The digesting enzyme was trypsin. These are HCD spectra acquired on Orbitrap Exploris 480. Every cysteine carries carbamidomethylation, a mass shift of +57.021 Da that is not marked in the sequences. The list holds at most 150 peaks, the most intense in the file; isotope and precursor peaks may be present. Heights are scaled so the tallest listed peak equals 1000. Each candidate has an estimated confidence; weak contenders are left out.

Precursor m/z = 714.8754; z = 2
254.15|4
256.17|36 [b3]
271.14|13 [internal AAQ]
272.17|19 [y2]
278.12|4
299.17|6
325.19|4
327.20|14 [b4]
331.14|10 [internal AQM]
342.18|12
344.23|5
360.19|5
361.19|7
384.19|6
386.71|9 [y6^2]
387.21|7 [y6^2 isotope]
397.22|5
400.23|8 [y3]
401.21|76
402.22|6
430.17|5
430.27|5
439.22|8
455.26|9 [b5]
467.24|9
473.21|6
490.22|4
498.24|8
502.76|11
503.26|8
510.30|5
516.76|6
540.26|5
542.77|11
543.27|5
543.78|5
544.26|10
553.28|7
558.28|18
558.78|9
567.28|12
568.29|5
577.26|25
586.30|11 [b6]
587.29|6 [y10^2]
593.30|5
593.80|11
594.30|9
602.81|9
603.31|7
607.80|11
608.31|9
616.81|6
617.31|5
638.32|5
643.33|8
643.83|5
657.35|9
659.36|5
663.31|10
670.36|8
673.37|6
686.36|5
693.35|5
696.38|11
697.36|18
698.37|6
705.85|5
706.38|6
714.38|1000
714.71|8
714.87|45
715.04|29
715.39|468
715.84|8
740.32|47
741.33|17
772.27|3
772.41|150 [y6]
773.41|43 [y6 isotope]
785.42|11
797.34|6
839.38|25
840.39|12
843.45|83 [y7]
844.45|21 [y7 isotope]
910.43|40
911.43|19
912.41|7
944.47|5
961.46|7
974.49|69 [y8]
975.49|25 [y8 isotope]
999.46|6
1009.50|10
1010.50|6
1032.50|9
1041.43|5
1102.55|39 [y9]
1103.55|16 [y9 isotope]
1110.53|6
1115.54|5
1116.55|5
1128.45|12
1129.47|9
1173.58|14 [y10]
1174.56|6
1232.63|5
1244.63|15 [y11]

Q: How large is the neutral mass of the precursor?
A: Evaluating 2 × (m/z − 1.00728) gives 1427.736 Da.

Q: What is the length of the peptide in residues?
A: 13 residues.

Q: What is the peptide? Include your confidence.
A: ALAAQMAPFQQPR (0.99)

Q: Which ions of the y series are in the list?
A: y2, y3, y6, y7, y8, y9, y10 and y11.

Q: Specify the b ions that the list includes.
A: b3, b4, b5 and b6.

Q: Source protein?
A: Glutathione S-transferase domain protein (MXAN_0089, Q1DG51), residues 201 to 213.

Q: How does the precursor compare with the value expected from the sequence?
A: Referenced to the computed m/z of 714.8745, the error is +1.3 ppm.